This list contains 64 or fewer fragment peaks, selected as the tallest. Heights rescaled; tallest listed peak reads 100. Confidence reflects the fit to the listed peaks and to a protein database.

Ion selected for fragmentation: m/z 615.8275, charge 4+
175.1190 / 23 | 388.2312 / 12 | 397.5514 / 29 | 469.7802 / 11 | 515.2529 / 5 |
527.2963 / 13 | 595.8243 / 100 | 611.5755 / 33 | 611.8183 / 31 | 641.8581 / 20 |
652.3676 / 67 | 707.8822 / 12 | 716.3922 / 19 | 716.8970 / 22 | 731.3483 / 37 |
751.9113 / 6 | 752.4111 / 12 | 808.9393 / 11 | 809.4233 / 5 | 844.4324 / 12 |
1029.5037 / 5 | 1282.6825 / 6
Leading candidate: SPNRFELNAQIHDFLAYLRR [high]
Calculated monoisotopic mass: 2459.2822 Da | Error: -0.5 ppm | Explained intensity: 82% | Bond coverage: 9 of 19 | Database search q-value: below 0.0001 | Protein match: Uncharacterized protein (PP_0695, Q88Q03) | Location: 85-104 | Taxon: Pseudomonas putida | Measured neutral mass: 2459.281 Da
Identified fragments:
175.1190 / 23 [y1] | 388.2312 / 12 [unassigned] | 397.5514 / 29 [y9+++] | 469.7802 / 11 [y7++] | 515.2529 / 5 [b9++] |
527.2963 / 13 [y8++] | 595.8243 / 100 [y9++] | 611.5755 / 33 [precursor-NH3++++] | 611.8183 / 31 [unassigned] | 641.8581 / 20 [unassigned] |
652.3676 / 67 [y10++] | 707.8822 / 12 [y11-NH3++] | 716.3922 / 19 [y11++] | 716.8970 / 22 [y11++ iso1] | 731.3483 / 37 [b6] |
751.9113 / 6 [y12++] | 752.4111 / 12 [unassigned] | 808.9393 / 11 [y13++] | 809.4233 / 5 [unassigned] | 844.4324 / 12 [b7] |
1029.5037 / 5 [b9] | 1282.6825 / 6 [unassigned]

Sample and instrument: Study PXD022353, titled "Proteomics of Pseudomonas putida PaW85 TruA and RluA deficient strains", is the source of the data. Sample source (organism): Pseudomonas putida KT2440. Sample details: strain: PaW85 (KT2440 isogenic); material: whole cells; genotype: wild type; medium: M9 glucose + casamino acids; time: mid-log phase. Enzyme used for proteolysis: trypsin. Instrument | LTQ Orbitrap XL.